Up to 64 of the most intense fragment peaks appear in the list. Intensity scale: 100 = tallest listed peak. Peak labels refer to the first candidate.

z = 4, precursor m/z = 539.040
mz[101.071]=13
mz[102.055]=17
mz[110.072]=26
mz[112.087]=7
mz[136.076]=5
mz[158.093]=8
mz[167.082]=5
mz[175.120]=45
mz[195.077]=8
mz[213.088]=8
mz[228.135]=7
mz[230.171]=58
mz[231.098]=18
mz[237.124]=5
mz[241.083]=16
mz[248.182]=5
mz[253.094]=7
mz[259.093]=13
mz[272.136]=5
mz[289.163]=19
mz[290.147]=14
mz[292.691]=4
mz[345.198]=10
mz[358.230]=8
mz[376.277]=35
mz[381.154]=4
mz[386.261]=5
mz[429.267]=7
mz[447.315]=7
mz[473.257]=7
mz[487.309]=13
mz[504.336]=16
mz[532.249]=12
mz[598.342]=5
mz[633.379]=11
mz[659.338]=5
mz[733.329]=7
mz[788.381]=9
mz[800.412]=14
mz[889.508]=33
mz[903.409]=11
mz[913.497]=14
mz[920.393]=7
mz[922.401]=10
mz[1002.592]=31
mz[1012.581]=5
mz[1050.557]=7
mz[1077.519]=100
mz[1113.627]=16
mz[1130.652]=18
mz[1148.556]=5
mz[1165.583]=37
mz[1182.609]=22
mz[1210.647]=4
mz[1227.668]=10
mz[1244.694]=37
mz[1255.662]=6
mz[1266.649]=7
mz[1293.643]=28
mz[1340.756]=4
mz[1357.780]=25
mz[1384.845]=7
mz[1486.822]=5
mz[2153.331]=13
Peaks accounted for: whole tag 230.171, b8 1165.583, y1 376.277, b9 1293.643, imm. H 110.072, imm. E 102.055, y2 504.336, b5 800.412, b6 913.497, imm. Q 101.071, y2-NH3 487.309, y3 633.379, b1 358.230, b7 1050.557, b2 429.267, b8-NH3 1148.556, internal-HDQ 381.154
Best hit: [TMT6plex]-QAQENLHDQVQEQK[TMT6plex] 0.99
Molecular formula: C85[13C]8H151N25[15N]2O31
Calculated monoisotopic mass: 2152.1278 Da
Cleavages seen: 10 of 13
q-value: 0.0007
Organism: Homo sapiens

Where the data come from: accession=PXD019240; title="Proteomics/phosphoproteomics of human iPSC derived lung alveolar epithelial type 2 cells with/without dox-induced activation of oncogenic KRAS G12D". Sample: Homo sapiens. Experimental condition: strain: iPSC line with NKX2-1 GFP and SFTPC tdTomato reporters; material: iPSC-derived alveolar epithelial type 2 cells; genotype: doxycycline-inducible KRAS G12D in AAVS1; extract: whole proteome; tmt mix: doxycycline vs vehicle. The protease here was trypsin. Acquired on Q Exactive HF-X. Where isotope peaks gave a fragment's charge, it was converted to its singly charged m/z.